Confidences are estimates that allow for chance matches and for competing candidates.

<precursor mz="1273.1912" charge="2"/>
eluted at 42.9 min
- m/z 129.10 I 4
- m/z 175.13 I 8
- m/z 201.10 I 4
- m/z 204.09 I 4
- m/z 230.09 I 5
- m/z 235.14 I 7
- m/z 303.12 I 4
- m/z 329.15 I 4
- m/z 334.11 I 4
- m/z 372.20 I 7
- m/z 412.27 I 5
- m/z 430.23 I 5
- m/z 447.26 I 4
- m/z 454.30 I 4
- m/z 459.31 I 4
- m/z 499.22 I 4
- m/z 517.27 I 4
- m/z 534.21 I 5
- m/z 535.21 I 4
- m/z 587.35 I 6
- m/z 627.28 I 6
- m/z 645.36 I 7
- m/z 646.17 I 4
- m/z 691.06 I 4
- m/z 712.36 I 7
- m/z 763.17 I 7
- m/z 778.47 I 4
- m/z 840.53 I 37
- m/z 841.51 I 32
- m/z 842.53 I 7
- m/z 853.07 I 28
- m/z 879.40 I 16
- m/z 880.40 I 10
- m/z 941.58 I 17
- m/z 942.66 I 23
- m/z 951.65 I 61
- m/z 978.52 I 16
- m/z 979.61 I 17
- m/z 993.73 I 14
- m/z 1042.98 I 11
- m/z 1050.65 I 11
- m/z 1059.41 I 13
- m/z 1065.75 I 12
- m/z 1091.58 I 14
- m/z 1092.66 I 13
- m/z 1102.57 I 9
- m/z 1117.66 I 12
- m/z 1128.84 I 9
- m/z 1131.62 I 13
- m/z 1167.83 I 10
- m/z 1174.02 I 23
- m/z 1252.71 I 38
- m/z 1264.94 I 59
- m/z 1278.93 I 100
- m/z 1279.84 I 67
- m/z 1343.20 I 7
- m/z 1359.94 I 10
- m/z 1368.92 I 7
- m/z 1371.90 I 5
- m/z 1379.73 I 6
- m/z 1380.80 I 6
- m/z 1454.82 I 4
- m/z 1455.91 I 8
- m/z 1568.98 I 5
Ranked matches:
- AETQSQPHVLSAELLTPGVQGVRK | very strong
Chemical formula: C110H185N33O36 | Monoisotopic mass: 2544.3660 Da | Precursor mass error: +0.7 ppm | Explained intensity: 20% | Bonds covered: 13 of 23 | Observed mass: 2544.368 Da
Peaks accounted for: 129.10 -> y1-H2O, 201.10 -> b2, 303.12 -> y2, 412.27 -> b4-H2O, 430.23 -> b4, 459.31 -> y4, 499.22 -> b5-H2O, 517.27 -> b5, 587.35 -> y5, 627.28 -> b6-H2O, 645.36 -> b6, 840.53 -> y8, 879.40 -> b8, 880.40 -> b8 iso1, 941.58 -> y9, 978.52 -> b9, 1091.58 -> b10, 1167.83 -> y11, 1454.82 -> y14

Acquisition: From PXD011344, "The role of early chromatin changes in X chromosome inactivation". This one is from Mus musculus. Sample details: strain: TX1072 female embryonic stem cell line or derived clone; material: embryonic stem cell nuclear extract; extract: anti-FLAG immunoprecipitation, on-bead digest. Proteins were proteolysed with trypsin. Instrument: Orbitrap Fusion, HCD. Fragment m/z values are accurate only to about 0.5.